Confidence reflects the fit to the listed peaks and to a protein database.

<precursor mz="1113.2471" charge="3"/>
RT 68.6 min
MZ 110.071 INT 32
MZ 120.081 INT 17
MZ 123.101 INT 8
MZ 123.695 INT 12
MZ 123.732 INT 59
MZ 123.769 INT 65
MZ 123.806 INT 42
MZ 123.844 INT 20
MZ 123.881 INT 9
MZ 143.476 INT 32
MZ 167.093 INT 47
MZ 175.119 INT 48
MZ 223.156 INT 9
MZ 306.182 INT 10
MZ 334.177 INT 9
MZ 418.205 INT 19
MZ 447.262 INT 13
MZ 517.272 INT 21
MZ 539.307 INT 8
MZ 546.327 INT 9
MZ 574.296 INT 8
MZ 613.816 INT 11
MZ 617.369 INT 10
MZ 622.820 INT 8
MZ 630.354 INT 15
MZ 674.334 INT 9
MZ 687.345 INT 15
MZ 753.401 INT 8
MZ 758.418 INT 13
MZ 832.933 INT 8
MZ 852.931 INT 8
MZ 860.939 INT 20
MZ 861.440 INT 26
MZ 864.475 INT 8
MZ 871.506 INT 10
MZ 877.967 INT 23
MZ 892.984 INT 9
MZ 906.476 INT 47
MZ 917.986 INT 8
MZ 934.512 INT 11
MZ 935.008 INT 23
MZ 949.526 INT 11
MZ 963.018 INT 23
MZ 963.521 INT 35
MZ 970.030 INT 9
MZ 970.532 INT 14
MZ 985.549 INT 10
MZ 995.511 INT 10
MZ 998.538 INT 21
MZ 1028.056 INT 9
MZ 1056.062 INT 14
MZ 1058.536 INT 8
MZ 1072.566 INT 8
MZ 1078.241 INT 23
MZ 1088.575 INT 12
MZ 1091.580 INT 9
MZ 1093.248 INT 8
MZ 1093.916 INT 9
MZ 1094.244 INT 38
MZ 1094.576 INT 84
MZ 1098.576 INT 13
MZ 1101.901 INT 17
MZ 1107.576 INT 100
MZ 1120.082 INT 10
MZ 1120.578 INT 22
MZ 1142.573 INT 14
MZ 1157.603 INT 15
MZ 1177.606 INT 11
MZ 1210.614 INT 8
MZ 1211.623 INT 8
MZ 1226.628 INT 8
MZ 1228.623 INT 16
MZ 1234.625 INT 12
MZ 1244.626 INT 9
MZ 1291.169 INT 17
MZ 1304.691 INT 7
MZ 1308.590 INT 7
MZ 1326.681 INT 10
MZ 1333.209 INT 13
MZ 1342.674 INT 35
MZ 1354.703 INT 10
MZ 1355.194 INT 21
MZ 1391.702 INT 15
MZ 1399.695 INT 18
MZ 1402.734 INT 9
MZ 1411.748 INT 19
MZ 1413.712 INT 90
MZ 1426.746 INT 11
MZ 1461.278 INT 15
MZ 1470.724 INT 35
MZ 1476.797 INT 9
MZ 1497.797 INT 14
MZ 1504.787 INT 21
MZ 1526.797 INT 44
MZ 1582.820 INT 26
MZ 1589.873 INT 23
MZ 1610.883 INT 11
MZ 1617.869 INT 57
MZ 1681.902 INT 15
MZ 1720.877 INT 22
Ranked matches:
1. MGETVRPSSIVSFLLH(cam)IANENNLQIVQDR, probability 0.90
PTMs: carbamidomethylation on H16 | Monoisotopic mass: 3336.7249 Da | Precursor error: -1.6 ppm | Matched intensity: 50% | Protein's organism: Caenorhabditis elegans | Precursor neutral mass: 3336.719 Da | Residues whose order the peaks leave open: M1-R6, P7-I10, Q27-D28
Annotated peaks: prec-NH3 3+ (1107.576) | y12 (1413.712) | b15 (1617.869) | y1 (175.119) | b16 2+ (906.476) | y13 (1526.797) | y11 (1342.674) | b17 2+ isotope (963.521) | Imm-H (110.071) | y14 2+ isotope (861.440) | b17 2+ (963.018) | a15 (1589.873) | b20 2+ isotope (1120.578) | y14 (1720.877) | b18 2+ (998.538) | b14 (1504.787) | b24 2+ isotope (1355.194) | y4 (517.272) | y14 2+ (860.939) | y3 (418.205) | Imm-F (120.081) | y10 (1228.623) | b11 (1157.603) | y5 (630.354) | b13-H2O 2+ (687.345) | b13 (1391.702) | y6 (758.418) | int IVSF (447.262) | b12-H2O 2+ (613.816) | b20 2+ (1120.082) | y7 (871.506) | y8 (985.549) | b24 2+ (1354.703) | b25-NH3 2+ (1402.734) | a14 (1476.797) | b12 (1244.626) | int VSF (334.177) | b6 (674.334) | b10 (1058.536) | b12-H2O (1226.628) | y10-H2O isotope (1211.623) | b12 2+ (622.820) | y10-H2O (1210.614)

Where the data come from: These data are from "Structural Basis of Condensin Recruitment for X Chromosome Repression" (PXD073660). Organism of origin: Caenorhabditis elegans. Experimental condition: treatment: BS3 cross-linking; dose: 0.5 mM BS3; extract: in-gel trypsin digest of cross-linked bands. Digestion of the proteins employed trypsin. The measurements were made on Orbitrap Ascend.